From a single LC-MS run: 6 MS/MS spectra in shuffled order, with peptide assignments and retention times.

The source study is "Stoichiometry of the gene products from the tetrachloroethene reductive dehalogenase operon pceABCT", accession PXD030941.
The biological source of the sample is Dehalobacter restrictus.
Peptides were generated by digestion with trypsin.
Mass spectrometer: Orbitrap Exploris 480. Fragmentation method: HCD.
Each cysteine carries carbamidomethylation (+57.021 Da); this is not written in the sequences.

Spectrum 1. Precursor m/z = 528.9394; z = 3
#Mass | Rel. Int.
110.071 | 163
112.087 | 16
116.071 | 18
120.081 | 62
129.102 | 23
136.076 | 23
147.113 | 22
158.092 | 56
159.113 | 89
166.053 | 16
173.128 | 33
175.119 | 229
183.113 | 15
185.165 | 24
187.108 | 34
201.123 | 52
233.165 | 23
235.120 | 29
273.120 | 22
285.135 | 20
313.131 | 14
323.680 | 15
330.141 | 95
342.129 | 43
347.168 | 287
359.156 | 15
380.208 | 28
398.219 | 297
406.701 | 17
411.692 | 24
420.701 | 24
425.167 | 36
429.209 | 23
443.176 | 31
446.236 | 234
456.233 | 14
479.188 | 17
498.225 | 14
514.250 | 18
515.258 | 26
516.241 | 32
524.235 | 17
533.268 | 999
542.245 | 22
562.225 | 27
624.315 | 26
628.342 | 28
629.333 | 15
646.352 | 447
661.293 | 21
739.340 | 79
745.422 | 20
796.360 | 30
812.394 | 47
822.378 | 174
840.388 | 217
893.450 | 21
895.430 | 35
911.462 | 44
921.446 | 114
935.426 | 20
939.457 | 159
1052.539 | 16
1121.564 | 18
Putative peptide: LFHPEDTVISVGDR
How sure: 0.99
Identified fragments:
m/z 110.071: imm. H
m/z 112.087: imm. R-NH3
m/z 120.081: imm. F
m/z 158.092: y1-NH3
m/z 159.113: SV-CO internal
m/z 173.128: TV-CO internal
m/z 175.119: y1
m/z 183.113: TV-H2O internal
m/z 187.108: SV internal
m/z 201.123: TV internal
m/z 233.165: a2
m/z 235.120: HP internal
m/z 273.120: y2-NH3
m/z 285.135: FH internal
m/z 323.680: y6++
m/z 330.141: y3-NH3
m/z 342.129: PED internal
m/z 347.168: y3
m/z 359.156: SVGD internal
m/z 380.208: b3-H2O
m/z 398.219: b3
m/z 411.692: b7-H2O++
m/z 420.701: b7++
m/z 429.209: y4-NH3
m/z 443.176: PEDT internal
m/z 446.236: y4
m/z 479.188: HPED internal
m/z 515.258: y5-H2O
m/z 516.241: y5-NH3
m/z 533.268: y5
m/z 542.245: PEDTV internal
m/z 624.315: b5
m/z 628.342: y6-H2O
m/z 646.352: y6
m/z 739.340: b6
m/z 745.422: y7
m/z 812.394: a7
m/z 822.378: b7-H2O
m/z 840.388: b7
m/z 911.462: a8
m/z 921.446: b8-H2O
m/z 939.457: b8
m/z 1052.539: b9
m/z 1121.564: b10-H2O
tR = 55.9 min

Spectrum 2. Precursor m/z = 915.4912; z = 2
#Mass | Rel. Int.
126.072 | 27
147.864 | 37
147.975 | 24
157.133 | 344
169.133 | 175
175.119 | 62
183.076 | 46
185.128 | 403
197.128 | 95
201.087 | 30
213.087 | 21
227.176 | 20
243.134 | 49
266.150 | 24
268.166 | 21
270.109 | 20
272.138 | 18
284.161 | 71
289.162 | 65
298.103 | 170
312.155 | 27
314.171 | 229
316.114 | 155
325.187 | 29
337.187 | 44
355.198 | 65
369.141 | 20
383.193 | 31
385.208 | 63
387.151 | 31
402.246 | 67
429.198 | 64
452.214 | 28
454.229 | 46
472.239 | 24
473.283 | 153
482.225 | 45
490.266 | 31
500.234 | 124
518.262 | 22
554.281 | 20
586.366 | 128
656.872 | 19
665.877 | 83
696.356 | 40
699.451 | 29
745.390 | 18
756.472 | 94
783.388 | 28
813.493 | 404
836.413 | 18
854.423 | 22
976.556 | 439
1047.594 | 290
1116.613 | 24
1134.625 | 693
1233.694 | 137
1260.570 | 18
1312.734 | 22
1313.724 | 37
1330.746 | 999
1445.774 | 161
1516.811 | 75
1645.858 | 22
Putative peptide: ALEADPVSAYGGIIALNR
How sure: 0.99
Identified fragments:
m/z 157.133: a2
m/z 169.133: PV-CO internal
m/z 175.119: y1
m/z 183.076: EA-H2O internal
m/z 185.128: b2
m/z 197.128: PV internal
m/z 201.087: EA internal
m/z 213.087: DP internal
m/z 227.176: II internal
m/z 243.134: LE internal
m/z 266.150: PVS-H2O internal
m/z 272.138: y2-NH3
m/z 284.161: PVS internal
m/z 289.162: y2
m/z 298.103: EAD-H2O internal
m/z 312.155: DPV internal
m/z 314.171: b3
m/z 316.114: EAD internal
m/z 355.198: PVSA internal
m/z 383.193: ADPV internal
m/z 385.208: b4
m/z 402.246: y3
m/z 429.198: LEAD internal
m/z 472.239: a5
m/z 473.283: y4
m/z 482.225: b5-H2O
m/z 500.234: b5
m/z 518.262: PVSAY internal
m/z 586.366: y5
m/z 656.872: y13-H2O++
m/z 665.877: y13++
m/z 696.356: b7
m/z 699.451: y6
m/z 756.472: y7
m/z 783.388: b8
m/z 813.493: y8
m/z 836.413: b9-H2O
m/z 854.423: b9
m/z 976.556: y9
m/z 1047.594: y10
m/z 1116.613: y11-H2O
m/z 1134.625: y11
m/z 1233.694: y12
m/z 1312.734: y13-H2O
m/z 1313.724: y13-NH3
m/z 1330.746: y13
m/z 1445.774: y14
m/z 1516.811: y15
m/z 1645.858: y16
tR = 68.2 min

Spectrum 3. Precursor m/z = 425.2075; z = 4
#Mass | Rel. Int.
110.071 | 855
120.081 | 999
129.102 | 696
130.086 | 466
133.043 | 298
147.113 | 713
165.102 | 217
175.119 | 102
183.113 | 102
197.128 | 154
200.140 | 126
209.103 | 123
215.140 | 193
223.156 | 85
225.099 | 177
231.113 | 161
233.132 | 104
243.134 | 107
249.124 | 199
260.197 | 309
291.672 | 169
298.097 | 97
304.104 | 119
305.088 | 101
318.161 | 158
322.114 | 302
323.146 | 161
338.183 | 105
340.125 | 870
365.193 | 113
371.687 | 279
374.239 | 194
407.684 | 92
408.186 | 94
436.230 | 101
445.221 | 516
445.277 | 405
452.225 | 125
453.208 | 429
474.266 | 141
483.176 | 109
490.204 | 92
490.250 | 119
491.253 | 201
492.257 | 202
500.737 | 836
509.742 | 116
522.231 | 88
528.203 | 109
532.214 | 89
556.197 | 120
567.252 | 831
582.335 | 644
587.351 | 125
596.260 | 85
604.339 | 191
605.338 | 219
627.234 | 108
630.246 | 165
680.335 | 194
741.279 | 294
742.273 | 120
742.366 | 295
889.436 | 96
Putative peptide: DSHINIEFCHANIK
How sure: 0.99
Identified fragments:
m/z 110.071: imm. H
m/z 120.081: imm. F
m/z 129.102: y1-H2O
m/z 130.086: y1-NH3
m/z 133.043: imm. C(cam)
m/z 147.113: y1
m/z 209.103: HA internal
m/z 215.140: IE-CO internal
m/z 225.099: SH internal
m/z 243.134: IE internal
m/z 260.197: y2
m/z 291.672: y5++
m/z 298.097: CH internal
m/z 322.114: b3-H2O
m/z 323.146: HAN internal
m/z 338.183: SHI internal
m/z 340.125: b3
m/z 365.193: HIN internal
m/z 371.687: y6++
m/z 374.239: y3
m/z 436.230: HANI internal
m/z 445.221: y7++
m/z 445.277: y4
m/z 452.225: SHIN internal
m/z 453.208: b4
m/z 483.176: CHAN internal
m/z 500.737: y8-H2O++
m/z 509.742: y8++
m/z 567.252: b5
m/z 582.335: y5
m/z 680.335: b6
m/z 742.366: y6
m/z 889.436: y7
tR = 52.2 min

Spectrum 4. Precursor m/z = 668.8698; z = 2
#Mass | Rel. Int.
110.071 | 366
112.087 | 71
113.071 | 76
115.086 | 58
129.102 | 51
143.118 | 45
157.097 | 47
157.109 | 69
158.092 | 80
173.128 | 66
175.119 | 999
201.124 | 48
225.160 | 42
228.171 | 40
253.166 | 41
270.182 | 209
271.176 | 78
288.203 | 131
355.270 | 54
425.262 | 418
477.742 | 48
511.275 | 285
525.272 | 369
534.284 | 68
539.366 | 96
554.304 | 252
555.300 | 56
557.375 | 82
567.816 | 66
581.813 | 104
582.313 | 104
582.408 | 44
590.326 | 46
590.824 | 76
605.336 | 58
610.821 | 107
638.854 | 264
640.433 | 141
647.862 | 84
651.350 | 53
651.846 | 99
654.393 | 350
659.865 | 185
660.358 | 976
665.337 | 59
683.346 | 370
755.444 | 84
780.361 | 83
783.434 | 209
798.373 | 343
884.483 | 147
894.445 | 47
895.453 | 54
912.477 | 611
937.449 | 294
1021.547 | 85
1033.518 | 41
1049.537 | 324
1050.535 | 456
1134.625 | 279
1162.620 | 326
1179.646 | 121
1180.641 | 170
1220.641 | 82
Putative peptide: VGIIRDEEHLR
How sure: 0.99
Identified fragments:
m/z 110.071: imm. H
m/z 112.087: imm. R-NH3
m/z 129.102: a2
m/z 157.097: b2
m/z 157.109: y1-H2O
m/z 158.092: y1-NH3
m/z 175.119: y1
m/z 270.182: b3
m/z 271.176: y2-NH3
m/z 288.203: y2
m/z 425.262: y3
m/z 477.742: y7++
m/z 525.272: b9++
m/z 534.284: y8++
m/z 539.366: b5
m/z 554.304: y4
m/z 581.813: b10++
m/z 582.313: y9-NH3++
m/z 590.824: y9++
m/z 610.821: y10-NH3++
m/z 654.393: b6
m/z 659.865: precursor-H2O++
m/z 660.358: precursor-NH3++
m/z 665.337: y5-H2O
m/z 683.346: y5
m/z 755.444: a7
m/z 780.361: y6-H2O
m/z 783.434: b7
m/z 798.373: y6
m/z 884.483: a8
m/z 895.453: b8-NH3
m/z 912.477: b8
m/z 937.449: y7-NH3
m/z 1021.547: a9
m/z 1049.537: b9
m/z 1050.535: y8-NH3
m/z 1134.625: a10
m/z 1162.620: b10
m/z 1180.641: y9
m/z 1220.641: y10-NH3
tR = 43.7 min

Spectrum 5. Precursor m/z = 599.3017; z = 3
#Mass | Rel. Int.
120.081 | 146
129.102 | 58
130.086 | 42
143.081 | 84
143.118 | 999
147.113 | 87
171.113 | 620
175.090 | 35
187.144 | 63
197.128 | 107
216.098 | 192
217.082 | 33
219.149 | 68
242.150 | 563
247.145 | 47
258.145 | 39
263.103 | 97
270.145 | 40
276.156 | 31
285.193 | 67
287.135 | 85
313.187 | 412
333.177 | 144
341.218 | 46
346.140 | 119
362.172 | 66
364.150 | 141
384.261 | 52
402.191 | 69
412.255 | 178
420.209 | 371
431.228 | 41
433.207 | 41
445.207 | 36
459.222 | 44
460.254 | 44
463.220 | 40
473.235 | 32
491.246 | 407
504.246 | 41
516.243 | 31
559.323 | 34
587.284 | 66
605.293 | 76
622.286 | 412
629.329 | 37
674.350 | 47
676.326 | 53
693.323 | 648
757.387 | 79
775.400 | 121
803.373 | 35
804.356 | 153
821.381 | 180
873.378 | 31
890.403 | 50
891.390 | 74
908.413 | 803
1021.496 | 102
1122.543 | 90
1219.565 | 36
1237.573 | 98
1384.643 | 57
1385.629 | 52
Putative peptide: AVAAVFDTISQAMASGEK
How sure: 0.99
Identified fragments:
m/z 120.081: imm. F
m/z 129.102: y1-H2O
m/z 130.086: y1-NH3
m/z 143.081: AA internal
m/z 143.118: a2
m/z 147.113: y1
m/z 171.113: b2
m/z 216.098: SQ internal
m/z 217.082: DT internal
m/z 219.149: VF-CO internal
m/z 242.150: b3
m/z 247.145: VF internal
m/z 258.145: y2-H2O
m/z 263.103: FD internal
m/z 276.156: y2
m/z 285.193: a4
m/z 287.135: SQA internal
m/z 313.187: b4
m/z 333.177: y3
m/z 341.218: VAAV internal
m/z 346.140: FDT-H2O internal
m/z 362.172: VFD internal
m/z 364.150: FDT internal
m/z 384.261: a5
m/z 412.255: b5
m/z 420.209: y4
m/z 433.207: AVFD internal
m/z 463.220: VFDT internal
m/z 473.235: y5-H2O
m/z 491.246: y5
m/z 559.323: b6
m/z 622.286: y6
m/z 674.350: b7
m/z 693.323: y7
m/z 757.387: b8-H2O
m/z 775.400: b8
m/z 803.373: y8-H2O
m/z 804.356: y8-NH3
m/z 821.381: y8
m/z 890.403: y9-H2O
m/z 891.390: y9-NH3
m/z 908.413: y9
m/z 1021.496: y10
m/z 1122.543: y11
m/z 1219.565: y12-H2O
m/z 1237.573: y12
m/z 1384.643: y13
tR = 70.7 min

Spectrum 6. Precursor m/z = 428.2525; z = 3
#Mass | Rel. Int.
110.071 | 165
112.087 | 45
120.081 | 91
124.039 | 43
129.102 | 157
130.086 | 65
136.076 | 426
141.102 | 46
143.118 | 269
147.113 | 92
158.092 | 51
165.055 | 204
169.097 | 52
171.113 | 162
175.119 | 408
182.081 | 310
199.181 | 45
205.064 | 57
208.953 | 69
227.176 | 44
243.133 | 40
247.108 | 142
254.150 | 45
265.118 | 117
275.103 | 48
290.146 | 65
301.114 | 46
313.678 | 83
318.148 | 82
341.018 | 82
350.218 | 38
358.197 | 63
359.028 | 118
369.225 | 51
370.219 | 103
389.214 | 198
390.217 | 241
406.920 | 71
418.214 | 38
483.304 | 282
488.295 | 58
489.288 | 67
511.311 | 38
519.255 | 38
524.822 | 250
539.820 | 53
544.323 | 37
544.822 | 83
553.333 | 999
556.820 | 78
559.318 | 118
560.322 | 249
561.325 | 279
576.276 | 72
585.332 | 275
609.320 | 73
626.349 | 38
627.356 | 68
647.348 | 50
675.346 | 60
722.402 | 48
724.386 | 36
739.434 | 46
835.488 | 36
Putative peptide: LGM[+15.9949]IILHTGRR
How sure: 0.99
Identified fragments:
m/z 110.071: imm. H
m/z 112.087: imm. R-NH3
m/z 143.118: a2
m/z 158.092: y1-NH3
m/z 171.113: b2
m/z 175.119: y1
m/z 254.150: b3-CH4SO
m/z 313.678: y5++
m/z 318.148: b3
m/z 370.219: y6++
m/z 406.920: precursor-CH4SO+++
m/z 483.304: y8++
m/z 489.288: y4
m/z 524.822: y9-CH4SO++
m/z 553.333: y10-CH4SO++
m/z 556.820: y9++
m/z 585.332: y10++
m/z 609.320: y5-NH3
m/z 626.349: y5
m/z 722.402: y6-NH3
m/z 739.434: y6
m/z 835.488: y7-NH3
tR = 44.7 min